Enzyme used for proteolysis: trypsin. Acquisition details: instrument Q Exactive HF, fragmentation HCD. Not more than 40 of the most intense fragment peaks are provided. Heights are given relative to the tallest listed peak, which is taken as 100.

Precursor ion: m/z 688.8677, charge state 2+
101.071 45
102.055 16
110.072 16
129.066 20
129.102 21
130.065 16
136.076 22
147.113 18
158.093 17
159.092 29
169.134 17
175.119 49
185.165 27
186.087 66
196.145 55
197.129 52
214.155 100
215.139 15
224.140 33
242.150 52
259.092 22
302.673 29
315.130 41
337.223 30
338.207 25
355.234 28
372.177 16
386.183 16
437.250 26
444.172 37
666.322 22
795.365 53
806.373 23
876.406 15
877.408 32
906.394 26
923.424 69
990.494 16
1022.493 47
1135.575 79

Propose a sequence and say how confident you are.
{"QILVQENDYVR": "99%"}

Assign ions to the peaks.
a(1)	101.071
immonium E	102.055
immonium Y	136.076
y(1)-17	158.093
y(1)	175.119
a(2)	214.155
b(2)-18	224.140
b(2)	242.150
b(3)-18	337.223
b(3)-17	338.207
b(3)	355.234
y(3)	437.250
y(5)	666.322
y(6)	795.365
y(7)-17	906.394
y(7)	923.424
y(8)	1022.493
y(9)	1135.575

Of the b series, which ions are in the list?
b2 and b3.